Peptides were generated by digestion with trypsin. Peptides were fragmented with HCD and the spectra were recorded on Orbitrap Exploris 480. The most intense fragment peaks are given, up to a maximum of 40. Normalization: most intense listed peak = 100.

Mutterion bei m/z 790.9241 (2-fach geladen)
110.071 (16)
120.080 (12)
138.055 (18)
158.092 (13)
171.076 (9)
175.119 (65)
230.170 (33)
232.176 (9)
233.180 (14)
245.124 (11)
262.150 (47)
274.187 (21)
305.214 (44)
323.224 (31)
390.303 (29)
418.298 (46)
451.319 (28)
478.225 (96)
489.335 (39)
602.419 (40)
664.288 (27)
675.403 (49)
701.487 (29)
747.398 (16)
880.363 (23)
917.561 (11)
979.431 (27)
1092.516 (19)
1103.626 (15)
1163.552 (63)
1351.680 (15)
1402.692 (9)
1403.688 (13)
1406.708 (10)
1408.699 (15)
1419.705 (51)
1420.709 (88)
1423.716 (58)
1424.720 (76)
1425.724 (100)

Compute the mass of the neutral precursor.
Take the m/z, subtract 1.00728, multiply what remains by 2, and you get 1579.834 Da.

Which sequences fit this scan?
[+304.2071]-IALVSEADSESR
ID confidence: firm

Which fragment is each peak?
175.119 -> y1+ +R; 262.150 -> y2+ +S; 478.225 -> y4+ +SE; 664.288 -> y6+ +AD; 880.363 -> y8+ +SE; 979.431 -> y9+ +V; 1092.516 -> y10+ +L; 1163.552 -> y11+ +A; 418.298 -> b1+ +[+304.2071]-I; 489.335 -> b2+ +A; 602.419 -> b3+ +L; 701.487 -> b4+ +V; 917.561 -> b6+ +SE; 1103.626 -> b8+ +AD; 158.092 -> y1-NH3+; 245.124 -> y2-NH3+; 390.303 -> a1+; 305.214 -> intact tag

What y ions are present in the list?
y1, y2, y4, y6, y8, y9, y10 and y11.

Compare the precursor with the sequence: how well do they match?
Computed m/z 790.9262, giving -2.6 ppm error.